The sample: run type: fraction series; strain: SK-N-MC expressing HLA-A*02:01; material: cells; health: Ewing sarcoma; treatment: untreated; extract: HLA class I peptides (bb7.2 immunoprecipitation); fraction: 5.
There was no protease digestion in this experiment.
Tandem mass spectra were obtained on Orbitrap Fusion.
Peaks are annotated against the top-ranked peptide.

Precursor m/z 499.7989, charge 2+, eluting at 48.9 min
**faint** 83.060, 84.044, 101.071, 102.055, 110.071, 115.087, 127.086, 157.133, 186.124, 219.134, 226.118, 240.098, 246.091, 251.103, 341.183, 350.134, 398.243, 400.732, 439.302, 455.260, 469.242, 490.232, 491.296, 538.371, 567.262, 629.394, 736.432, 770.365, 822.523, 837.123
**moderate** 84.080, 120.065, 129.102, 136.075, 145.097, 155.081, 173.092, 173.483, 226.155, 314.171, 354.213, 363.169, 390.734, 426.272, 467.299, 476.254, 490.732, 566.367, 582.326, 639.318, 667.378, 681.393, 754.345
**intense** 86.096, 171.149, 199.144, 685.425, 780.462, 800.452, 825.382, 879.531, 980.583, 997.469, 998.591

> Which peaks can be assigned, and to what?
{"120.065": "y1", "219.134": "y2", "685.425": "y6", "800.452": "y7", "400.732": "y7^2", "199.144": "b2", "314.171": "b3", "667.378": "b6", "780.462": "b7", "390.734": "b7^2", "879.531": "b8", "102.055": "y1-H2O", "171.149": "a2", "998.591": "p", "341.183": "int. DPK", "354.213": "int. PKQ", "467.299": "int. PKQL", "469.242": "int. DPKQ", "566.367": "int. PKQLV", "84.044": "imm Q-NH3", "84.080": "imm K-NH3", "86.096": "imm L/I", "101.071": "imm Q"}

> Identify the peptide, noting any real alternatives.
  VVDPKQLVT - 98%

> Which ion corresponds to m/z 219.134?
It is y2 at m/z 219.134: the last 2 residues (VT), charge 1+.